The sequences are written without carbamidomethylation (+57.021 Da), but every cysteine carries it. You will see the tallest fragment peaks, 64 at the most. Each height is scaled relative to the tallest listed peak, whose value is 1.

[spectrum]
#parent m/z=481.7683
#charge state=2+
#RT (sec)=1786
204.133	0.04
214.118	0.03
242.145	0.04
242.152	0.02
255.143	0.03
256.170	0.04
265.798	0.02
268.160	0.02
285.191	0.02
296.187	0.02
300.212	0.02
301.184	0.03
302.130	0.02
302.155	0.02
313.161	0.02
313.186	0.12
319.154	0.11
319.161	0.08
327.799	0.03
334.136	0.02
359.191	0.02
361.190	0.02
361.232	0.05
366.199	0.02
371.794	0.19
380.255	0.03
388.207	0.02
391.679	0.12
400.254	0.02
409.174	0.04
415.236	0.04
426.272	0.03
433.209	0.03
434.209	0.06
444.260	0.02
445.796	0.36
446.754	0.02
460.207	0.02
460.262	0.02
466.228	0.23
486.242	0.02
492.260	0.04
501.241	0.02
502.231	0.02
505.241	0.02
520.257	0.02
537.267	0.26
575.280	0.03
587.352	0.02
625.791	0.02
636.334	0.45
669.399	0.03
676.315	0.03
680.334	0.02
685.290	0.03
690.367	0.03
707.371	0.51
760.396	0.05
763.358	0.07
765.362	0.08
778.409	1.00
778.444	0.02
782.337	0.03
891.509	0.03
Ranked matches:
- ALAAVAFDGK | 99%
Modifications: none
Calculated mass: 961.5233 Da
Precursor mass error: -1.3 ppm
Intensity explained: 58%
Cleavages seen: 7 of 9
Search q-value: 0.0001
From protein: Zinc-dependent metalloprotease, MMP subfamily 2 (CCNA_03467, A0A0H3CF07)
Fragment assignments: y8 778.409 | y7 707.371 | y6 636.334 | y5 537.267 | y4 466.228 | AAVA internal 313.186 | y3 319.161 | y8-18 760.396 | b3 256.170 | y2 204.133 | b5 426.272 | VAFD internal 433.209 | AAV internal 242.152 | y3-17 302.130

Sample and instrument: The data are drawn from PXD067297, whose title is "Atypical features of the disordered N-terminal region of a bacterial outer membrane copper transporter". The sample was taken from Caulobacter vibrioides NA1000. Cleavage enzyme: trypsin. Tandem mass spectra were obtained on timsTOF Pro.